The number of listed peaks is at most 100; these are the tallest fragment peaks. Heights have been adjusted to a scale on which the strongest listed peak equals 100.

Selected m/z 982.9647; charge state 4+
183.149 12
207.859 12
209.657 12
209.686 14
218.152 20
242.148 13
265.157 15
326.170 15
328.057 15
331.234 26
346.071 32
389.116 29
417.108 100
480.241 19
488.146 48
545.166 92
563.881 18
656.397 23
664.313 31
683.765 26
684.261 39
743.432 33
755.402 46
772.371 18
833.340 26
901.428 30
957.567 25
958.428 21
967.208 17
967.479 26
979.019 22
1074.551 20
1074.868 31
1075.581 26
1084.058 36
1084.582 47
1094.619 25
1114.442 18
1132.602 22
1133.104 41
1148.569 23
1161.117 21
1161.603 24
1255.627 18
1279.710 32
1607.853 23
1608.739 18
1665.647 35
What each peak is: 218.152 -> y2, 242.148 -> internal-IQ, 326.170 -> internal-PLD, 328.057 -> b3-H2O, 331.234 -> y3, 346.071 -> b3, 389.116 -> a4, 417.108 -> b4, 488.146 -> b5, 545.166 -> b6, 656.397 -> y6, 683.765 -> b13^2, 684.261 -> b13^2 M+1, 743.432 -> y7, 755.402 -> y21^3, 833.340 -> b16^2, 957.567 -> y9, 979.019 -> y18^2, 1074.551 -> y30^3, 1075.581 -> y20-NH3^2, 1084.058 -> y20^2, 1094.619 -> y10, 1114.442 -> b11, 1132.602 -> y21^2, 1133.104 -> y21^2 M+1, 1161.117 -> y22^2, 1279.710 -> y12, 1607.853 -> y15, 1665.647 -> b16
Matches:
1) C[Pyro-carbamidomethyl]SDAAGYPHATHDLEGPPLDAYSIQGQHTISPLDLAK (more likely than not)

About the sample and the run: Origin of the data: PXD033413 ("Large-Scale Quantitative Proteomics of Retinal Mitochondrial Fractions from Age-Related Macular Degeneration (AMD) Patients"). organism=Homo sapiens. Recorded for this sample: material: retinal pigment epithelium, organelle-enriched fraction; clinical group: no AMD (Minnesota Grading System stage 1). The proteins were cleaved with trypsin. The mass spectrometer used for acquisition was Orbitrap Fusion Lumos.